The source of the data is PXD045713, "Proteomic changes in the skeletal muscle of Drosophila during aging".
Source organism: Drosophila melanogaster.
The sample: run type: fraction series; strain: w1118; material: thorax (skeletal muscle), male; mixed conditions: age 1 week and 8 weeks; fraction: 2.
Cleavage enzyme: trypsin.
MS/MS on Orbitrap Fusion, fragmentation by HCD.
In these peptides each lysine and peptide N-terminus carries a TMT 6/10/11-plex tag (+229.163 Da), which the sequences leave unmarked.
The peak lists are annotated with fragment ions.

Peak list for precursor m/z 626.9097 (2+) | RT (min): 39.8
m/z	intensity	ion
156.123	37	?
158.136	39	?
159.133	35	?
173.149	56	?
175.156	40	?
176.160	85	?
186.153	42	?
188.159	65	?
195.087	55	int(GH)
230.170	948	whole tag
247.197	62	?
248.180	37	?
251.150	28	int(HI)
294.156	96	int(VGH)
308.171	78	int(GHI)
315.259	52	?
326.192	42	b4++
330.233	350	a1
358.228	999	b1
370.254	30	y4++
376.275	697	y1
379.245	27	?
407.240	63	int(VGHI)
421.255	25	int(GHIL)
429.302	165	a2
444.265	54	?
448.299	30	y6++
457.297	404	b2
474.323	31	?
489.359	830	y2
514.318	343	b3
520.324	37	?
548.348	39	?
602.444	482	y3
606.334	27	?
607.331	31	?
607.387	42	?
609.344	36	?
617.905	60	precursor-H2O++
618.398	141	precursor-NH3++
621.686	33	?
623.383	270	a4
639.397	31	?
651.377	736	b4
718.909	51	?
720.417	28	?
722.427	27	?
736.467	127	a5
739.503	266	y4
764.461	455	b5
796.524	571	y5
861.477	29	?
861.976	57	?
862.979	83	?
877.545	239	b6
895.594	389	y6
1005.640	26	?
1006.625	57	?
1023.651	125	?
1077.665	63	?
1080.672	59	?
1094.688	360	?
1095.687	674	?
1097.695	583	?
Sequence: QVGHILK
Probability correct: 99%
Intensity explained: 74% | Bond coverage: 6 of 6 | Neutral mass: 1251.805 Da